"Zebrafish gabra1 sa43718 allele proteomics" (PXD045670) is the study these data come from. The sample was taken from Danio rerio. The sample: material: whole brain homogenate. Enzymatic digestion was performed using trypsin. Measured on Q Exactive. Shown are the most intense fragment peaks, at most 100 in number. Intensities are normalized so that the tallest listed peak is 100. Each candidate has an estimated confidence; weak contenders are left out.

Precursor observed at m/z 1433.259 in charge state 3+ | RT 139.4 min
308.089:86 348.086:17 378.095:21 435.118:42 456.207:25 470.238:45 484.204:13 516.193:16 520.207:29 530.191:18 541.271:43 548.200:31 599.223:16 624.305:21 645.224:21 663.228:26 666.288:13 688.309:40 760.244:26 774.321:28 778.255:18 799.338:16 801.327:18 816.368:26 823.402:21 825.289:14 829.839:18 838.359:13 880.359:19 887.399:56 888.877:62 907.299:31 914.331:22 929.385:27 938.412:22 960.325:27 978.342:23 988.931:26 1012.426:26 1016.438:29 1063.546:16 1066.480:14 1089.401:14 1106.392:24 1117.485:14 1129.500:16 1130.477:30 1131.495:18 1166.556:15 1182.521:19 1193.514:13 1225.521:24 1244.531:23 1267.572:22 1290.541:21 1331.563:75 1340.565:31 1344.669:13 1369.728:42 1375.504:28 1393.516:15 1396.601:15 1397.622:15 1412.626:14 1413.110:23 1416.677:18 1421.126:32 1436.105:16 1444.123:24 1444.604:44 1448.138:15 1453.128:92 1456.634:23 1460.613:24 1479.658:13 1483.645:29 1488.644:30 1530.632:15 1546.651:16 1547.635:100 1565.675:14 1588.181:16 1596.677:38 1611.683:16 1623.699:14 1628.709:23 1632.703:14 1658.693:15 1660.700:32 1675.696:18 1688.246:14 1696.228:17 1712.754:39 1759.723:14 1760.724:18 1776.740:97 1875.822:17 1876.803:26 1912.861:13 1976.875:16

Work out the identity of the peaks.
470.238 is y4, 541.271 is y5 +A, 688.309 is y6 +M(+15.99), 816.368 is y7 +Q, 887.399 is y8 +A, 1016.438 is y9 +E, 1130.477 is y10 +N, 1244.531 is y11 +N, 1331.563 is y12 +S, 666.288 is y12^2+, 1460.613 is y13 +E, 1547.635 is y14 +S, 774.321 is y14^2+, 1675.696 is y15 +Q, 838.359 is y15^2+, 1776.740 is y16 +T, 888.877 is y16^2+, 1875.822 is y17 +V, 938.412 is y17^2+, 1976.875 is y18 +T, 988.931 is y18^2+, 1117.485 is y20^2+ +EQ, 1225.521 is y22^2+ +SE, 1340.565 is y24^2+ +TE, 1453.128 is y26^2+ +PQ, 1488.644 is y27^2+ +A, 1596.677 is y29^2+ +TD, 1660.700 is y31^2+ +GA, 1696.228 is y32^2+ +A, 1760.724 is y33^2+ +E, 378.095 is b3 +DM(+15.99)D, 435.118 is b4 +G, 548.200 is b5 +L, 663.228 is b6 +D, 778.255 is b7 +D, 907.299 is b8 +E, 978.342 is b9 +A, 1106.392 is b11 +GA, 1393.516 is b14 +TDA, 624.305 is y6-CH4SO, 799.338 is y7-NH3, 823.402 is y8-CH4SO, 1267.572 is y12-CH4SO, 1396.601 is y13-CH4SO, 1483.645 is y14-CH4SO, 1530.632 is y14-NH3, 1658.693 is y15-NH3, 829.839 is y15-NH3^2+, 1712.754 is y16-CH4SO, 1759.723 is y16-NH3, 880.359 is y16-NH3^2+, 1912.861 is y18-CH4SO, 1421.126 is y26-CH4SO^2+, 1444.123 is y26-H2O^2+, 1444.604 is y26-NH3^2+, 1456.634 is y27-CH4SO^2+, 1588.181 is y29-NH3^2+, 1623.699 is y30-NH3^2+, 1628.709 is y31-CH4SO^2+, 484.204 is b5-CH4SO, 530.191 is b5-H2O, 645.224 is b6-H2O, 760.244 is b7-H2O, 914.331 is b9-CH4SO, 960.325 is b9-H2O, 1375.504 is b14-H2O, 520.207 is a5, 456.207 is int. PQTE

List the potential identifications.
DM(+15.99)DGLDDEAGATDAPQTESEEQTVTQSESNNEAQM(+15.99)AGEHK
Probability correct: 99%

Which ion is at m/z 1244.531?
Assignment for m/z 1244.531: y11, i.e. the last 11 residues (NNEAQMAGEHK), charge 1+.

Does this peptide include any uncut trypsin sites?
Zero missed sites.

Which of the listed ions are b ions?
b3, b4, b5, b6, b7, b8, b9, b11 and b14.